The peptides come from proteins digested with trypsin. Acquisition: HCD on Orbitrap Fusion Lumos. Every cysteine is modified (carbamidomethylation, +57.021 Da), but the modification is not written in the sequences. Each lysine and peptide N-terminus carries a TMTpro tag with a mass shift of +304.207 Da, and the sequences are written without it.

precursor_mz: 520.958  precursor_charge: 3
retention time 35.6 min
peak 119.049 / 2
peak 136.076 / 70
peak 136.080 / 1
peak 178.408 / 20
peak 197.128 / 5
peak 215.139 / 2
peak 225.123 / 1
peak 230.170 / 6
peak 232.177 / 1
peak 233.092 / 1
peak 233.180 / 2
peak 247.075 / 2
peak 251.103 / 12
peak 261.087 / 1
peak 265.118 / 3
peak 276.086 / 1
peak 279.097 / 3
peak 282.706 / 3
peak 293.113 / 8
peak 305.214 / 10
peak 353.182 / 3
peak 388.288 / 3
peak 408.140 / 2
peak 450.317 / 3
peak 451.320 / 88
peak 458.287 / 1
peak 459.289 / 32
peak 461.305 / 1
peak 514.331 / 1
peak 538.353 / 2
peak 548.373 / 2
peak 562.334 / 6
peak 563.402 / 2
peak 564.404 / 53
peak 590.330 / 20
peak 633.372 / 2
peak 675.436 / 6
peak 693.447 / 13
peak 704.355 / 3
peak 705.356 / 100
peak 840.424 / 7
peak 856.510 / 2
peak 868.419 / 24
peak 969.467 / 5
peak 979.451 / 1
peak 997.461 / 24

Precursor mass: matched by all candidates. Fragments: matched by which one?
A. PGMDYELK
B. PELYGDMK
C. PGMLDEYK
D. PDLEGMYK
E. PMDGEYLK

Pick A, PGMDYELK. The number of matched b and y ions is 10 for A, 1 for B, 3 for C, 1 for D and 6 for E.

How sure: very strong
Fragment annotation: 136.076 Imm-Y, 247.075 int. MD, 251.103 int. DY-CO, 265.118 int. YE-CO, 279.097 int. DY, 282.706 y2++, 293.113 int. YE, 305.214 tag ion, 408.140 int. DYE, 451.320 y1, 459.289 b2, 562.334 a3, 564.404 y2, 590.330 b3, 675.436 y3-H2O, 693.447 y3, 705.356 b4, 840.424 a5, 856.510 y4, 868.419 b5, 969.467 a6, 979.451 b6-H2O, 997.461 b6